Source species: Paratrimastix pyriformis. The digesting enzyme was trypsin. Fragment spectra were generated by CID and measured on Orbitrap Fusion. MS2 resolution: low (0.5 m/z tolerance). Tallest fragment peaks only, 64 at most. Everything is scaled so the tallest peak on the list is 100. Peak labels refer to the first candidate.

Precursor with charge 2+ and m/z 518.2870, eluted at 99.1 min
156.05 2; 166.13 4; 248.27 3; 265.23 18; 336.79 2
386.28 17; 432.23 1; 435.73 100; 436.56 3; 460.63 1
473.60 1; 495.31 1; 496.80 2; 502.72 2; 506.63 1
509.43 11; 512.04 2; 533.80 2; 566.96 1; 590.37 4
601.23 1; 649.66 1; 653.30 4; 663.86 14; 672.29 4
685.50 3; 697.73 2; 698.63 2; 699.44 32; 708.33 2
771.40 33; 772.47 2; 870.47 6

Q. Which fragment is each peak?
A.
ion	m/z
b5	771.40
y2	265.23
precursor-H2O++	509.43
b6	870.47
y1	166.13
b4	672.29
y2-NH3	248.27
b5 isotope	772.47

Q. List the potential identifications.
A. [TMT6plex]-NEQAVVF (0.98)

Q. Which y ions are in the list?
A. y1 and y2.

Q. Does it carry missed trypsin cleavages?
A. Missed sites: 0.